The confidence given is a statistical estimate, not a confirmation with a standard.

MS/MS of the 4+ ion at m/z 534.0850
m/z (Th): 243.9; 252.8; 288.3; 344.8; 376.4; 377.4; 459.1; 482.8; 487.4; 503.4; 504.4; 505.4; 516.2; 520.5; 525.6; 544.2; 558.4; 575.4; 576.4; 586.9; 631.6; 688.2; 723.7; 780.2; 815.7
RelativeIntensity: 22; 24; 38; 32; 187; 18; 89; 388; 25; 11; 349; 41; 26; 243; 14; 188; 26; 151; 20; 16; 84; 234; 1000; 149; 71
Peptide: [+229.1629]-TRPPIIDAPALALAQK[+229.1629]
Estimated probability: 90%
PTMs: a TMT 6/10/11-plex tag on the N-terminus and a TMT 6/10/11-plex tag on K16; Calculated monoisotopic mass: 2132.3087 Da; Precursor mass error: +1.0 ppm; Share of listed intensity explained: 68%; Species: Homo sapiens; Specificity: one end was not made by the enzyme
Peaks accounted for: [(252.8, "y_2++"), (288.3, "y_3++"), (344.8, "y_4++"), (376.4, "y_1+"), (377.4, "y_1+ iso1"), (504.4, "y_2+"), (505.4, "y_2+ iso1"), (558.4, "y_3-NH3+"), (575.4, "y_3+"), (576.4, "y_3+ iso1"), (631.6, "b_10++"), (688.2, "b_11++"), (723.7, "b_12++"), (780.2, "b_13++")]

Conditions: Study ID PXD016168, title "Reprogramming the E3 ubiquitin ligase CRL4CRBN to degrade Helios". Sample: Homo sapiens. Conditions of this sample: run type: fraction series; strain: Jurkat; material: cells; health: T-cell acute lymphoblastic leukemia cell line; time: 4 hours; tmt channels: vehicle (DMSO) x3, ALV1 1 µM, ALV2 1 µM; fraction: 7. The peptides come from proteins digested with trypsin. Note that the data were acquired on Orbitrap Fusion Lumos with CID fragmentation. Low-resolution MS/MS; allow 0.5 m/z on fragment masses.